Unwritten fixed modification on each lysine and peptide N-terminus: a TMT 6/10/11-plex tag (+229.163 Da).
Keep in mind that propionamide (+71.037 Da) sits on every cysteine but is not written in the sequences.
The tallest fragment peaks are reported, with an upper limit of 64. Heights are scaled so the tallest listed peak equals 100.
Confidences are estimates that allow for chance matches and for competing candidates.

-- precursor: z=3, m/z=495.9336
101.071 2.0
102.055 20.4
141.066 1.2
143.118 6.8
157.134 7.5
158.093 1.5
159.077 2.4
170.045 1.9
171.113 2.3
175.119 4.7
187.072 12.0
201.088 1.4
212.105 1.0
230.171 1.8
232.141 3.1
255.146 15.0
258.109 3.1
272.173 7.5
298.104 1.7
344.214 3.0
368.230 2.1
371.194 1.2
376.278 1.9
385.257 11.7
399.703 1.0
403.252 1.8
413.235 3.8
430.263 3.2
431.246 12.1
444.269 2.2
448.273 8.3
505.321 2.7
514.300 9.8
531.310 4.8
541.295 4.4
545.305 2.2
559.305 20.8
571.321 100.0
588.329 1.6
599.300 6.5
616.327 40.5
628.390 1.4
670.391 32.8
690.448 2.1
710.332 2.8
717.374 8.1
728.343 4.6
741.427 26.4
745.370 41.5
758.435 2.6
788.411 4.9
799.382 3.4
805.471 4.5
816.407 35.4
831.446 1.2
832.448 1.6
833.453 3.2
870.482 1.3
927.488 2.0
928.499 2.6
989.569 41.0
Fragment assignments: 101.07 (imm(Q)) | 102.06 (imm(E)) | 143.12 (AV-CO internal) | 158.09 (y1-NH3) | 159.08 (GE-CO internal) | 171.11 (AV internal) | 175.12 (y1) | 187.07 (GE internal) | 201.09 (EA internal) | 230.17 (cleaved tag) | 255.15 (y2-NH3) | 258.11 (GEA internal) | 272.17 (y2) | 344.21 (b2) | 368.23 (y3-NH3) | 385.26 (y3) | 403.25 (a3) | 413.24 (b3-H2O) | 431.25 (b3) | 514.30 (y4) | 531.31 (a4) | 541.30 (b4-H2O) | 559.31 (b4) | 571.32 (y5) | 588.33 (a5) | 599.30 (b5-NH3) | 616.33 (b5) | 670.39 (y6) | 717.37 (a6) | 728.34 (b6-NH3) | 741.43 (y7) | 745.37 (b6) | 788.41 (a7) | 799.38 (b7-NH3) | 816.41 (b7) | 927.49 (y9)
Interpretation: GGSQGEAVGELPR
Probability: 99%
Elemental formula: C59[13C]4H105N18[15N]O22; Matched intensity: 82%; From protein: 2',3'-cyclic-nucleotide 3'-phosphodiesterase (Cnp, P16330); Protein positions: 356-368; Protein's organism: Mus musculus; Measured neutral mass: 1484.779 Da

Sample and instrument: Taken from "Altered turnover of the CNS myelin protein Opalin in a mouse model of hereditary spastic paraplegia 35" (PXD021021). Species of origin: Mus musculus. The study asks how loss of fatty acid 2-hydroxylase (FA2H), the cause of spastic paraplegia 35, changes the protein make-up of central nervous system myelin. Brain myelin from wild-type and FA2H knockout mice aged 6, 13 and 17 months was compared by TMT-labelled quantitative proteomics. Sample conditions: material: brain myelin; mixed conditions: wild type and FA2H knockout at 6, 13 and 17 months. The digestion used trypsin. Spectra from LTQ Orbitrap Velos. Where isotope peaks gave a fragment's charge, it was converted to its singly charged m/z.